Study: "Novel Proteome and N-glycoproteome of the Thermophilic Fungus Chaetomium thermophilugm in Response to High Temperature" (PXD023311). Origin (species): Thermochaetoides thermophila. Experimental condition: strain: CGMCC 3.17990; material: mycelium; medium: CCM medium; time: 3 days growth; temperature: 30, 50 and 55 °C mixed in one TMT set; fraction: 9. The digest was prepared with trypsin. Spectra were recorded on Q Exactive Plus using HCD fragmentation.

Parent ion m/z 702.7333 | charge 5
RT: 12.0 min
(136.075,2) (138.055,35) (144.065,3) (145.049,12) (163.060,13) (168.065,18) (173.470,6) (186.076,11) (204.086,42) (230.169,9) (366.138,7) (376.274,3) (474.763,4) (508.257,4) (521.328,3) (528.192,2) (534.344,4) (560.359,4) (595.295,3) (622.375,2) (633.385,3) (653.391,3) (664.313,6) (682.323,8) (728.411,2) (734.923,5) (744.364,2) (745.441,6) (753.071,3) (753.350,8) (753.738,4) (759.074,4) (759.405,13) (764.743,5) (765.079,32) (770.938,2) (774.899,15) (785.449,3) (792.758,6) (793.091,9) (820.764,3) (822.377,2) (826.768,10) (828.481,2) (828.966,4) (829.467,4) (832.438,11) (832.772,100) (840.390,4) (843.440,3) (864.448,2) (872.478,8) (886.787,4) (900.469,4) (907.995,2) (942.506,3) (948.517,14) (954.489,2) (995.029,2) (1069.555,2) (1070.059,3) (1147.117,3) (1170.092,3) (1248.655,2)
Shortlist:
1. (+229.16)-YDSSASSTYK(+229.16)PN(+1216.42)GTK(+229.16) [good, 90%]
PTMs: a TMT 6/10/11-plex tag on the N-terminus, a TMT 6/10/11-plex tag on K10, an N-glycan of composition HexNAc2Hex5 on N12 and a TMT 6/10/11-plex tag on K15
Molecular formula: C138[13C]12H240N23[15N]3O68
Theoretical neutral mass: 3508.6435 Da
Bonds covered: 9 of 14
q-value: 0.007
Source protein: Aspartic-type endopeptidase-like protein (CTHT_0016370, G0S288)
Residues: 128-142
Organism: Chaetomium thermophilum
Observed mass: 3508.630 Da
Stretches of unproven order: Y1-D2, S7-T8, Y9-K10, P11-N12, G13-T14
Identified fragments:
(136.075,2)[Y immonium] (138.055,35)[oxonium HexNAc fragment] (144.065,3)[oxonium HexNAc fragment] (145.049,12)[?] (163.060,13)[?] (168.065,18)[oxonium HexNAc-2H2O] (173.470,6)[?] (186.076,11)[oxonium HexNAc-H2O] (204.086,42)[oxonium HexNAc] (230.169,9)[intact tag] (366.138,7)[oxonium HexHexNAc] (376.274,3)[y1] (474.763,4)[?] (508.257,4)[b2] (521.328,3)[int(YK(+229.16))] (528.192,2)[oxonium Hex2HexNAc] (534.344,4)[y3] (560.359,4)[?] (595.295,3)[b3] (622.375,2)[int(TYK(+229.16))] (633.385,3)[y7^2+] (653.391,3)[?] (664.313,6)[b4-18] (682.323,8)[b4] (728.411,2)[y5-17] (734.923,5)[?] (744.364,2)[?] (745.441,6)[y5] (753.071,3)[?] (753.350,8)[b5] (753.738,4)[?] (759.074,4)[?] (759.405,13)[?] (764.743,5)[?] (765.079,32)[Y0^3+] (770.938,2)[y10^2+] (774.899,15)[b10^2+] (785.449,3)[?] (792.758,6)[?] (793.091,9)[?] (820.764,3)[?] (822.377,2)[b6-18] (826.768,10)[?] (828.481,2)[?] (828.966,4)[?] (829.467,4)[?] (832.438,11)[?] (832.772,100)[Y1^3+] (840.390,4)[b6] (843.440,3)[?] (864.448,2)[?] (872.478,8)[?] (886.787,4)[?] (900.469,4)[Y2^3+] (907.995,2)[?] (942.506,3)[?] (948.517,14)[?] (954.489,2)[Y3^3+] (995.029,2)[?] (1069.555,2)[?] (1070.059,3)[?] (1147.117,3)[Y0^2+] (1170.092,3)[?] (1248.655,2)[Y1^2+]